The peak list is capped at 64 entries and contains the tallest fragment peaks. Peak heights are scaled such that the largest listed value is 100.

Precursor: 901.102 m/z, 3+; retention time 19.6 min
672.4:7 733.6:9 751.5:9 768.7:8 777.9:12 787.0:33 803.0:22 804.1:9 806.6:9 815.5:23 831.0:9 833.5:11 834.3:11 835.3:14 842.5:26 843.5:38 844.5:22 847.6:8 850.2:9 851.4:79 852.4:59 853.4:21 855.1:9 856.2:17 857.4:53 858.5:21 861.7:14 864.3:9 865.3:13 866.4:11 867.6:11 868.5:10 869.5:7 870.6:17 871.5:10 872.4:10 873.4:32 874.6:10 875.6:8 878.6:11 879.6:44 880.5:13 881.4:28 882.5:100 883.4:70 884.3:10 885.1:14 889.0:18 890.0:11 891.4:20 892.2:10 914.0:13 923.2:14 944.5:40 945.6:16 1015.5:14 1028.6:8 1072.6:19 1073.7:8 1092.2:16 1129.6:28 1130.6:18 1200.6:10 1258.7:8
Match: RAASSAGASSSGPGAASGAAGGASPLQGGGGSGK
How sure: 90%
Other possibilities: n/a
Modified residues: none
Share of listed intensity explained: 30%
Cleavages seen: 8 of 33
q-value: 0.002
Protein match: Uncharacterized protein (CHLRE_12g510000v5, A0A2K3D2N5)
Protein positions: 299-332
Taxon: Chlamydomonas reinhardtii
Precursor neutral mass: 2700.284 Da
Residues whose order the peaks leave open: R1-A8, G12-A19, G22-A23, P25-Q27, G28-K34
Identified fragments: 857.4: y10, 944.5: y11, 1072.6: y13, 1129.6: y14, 1200.6: y15, 885.1: y23++, 672.4: b8, 751.5: b19++, 787.0: b20++, 815.5: b21++, 879.6: b23++, 923.2: b24++, 1092.2: b27++, 1015.5: y12 or y26++, 858.5: y10 isotope, 945.6: y11 isotope, 1073.7: y13 isotope, 1130.6: y14 isotope

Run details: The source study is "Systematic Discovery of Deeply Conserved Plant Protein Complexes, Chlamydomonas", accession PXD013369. Species: Chlamydomonas reinhardtii. Experimental condition: run type: fraction series; material: whole cells; fraction: 50. The peptides result from digestion with trypsin. MS2 fragmentation method: CID. Fragment m/z values are accurate only to about 0.5.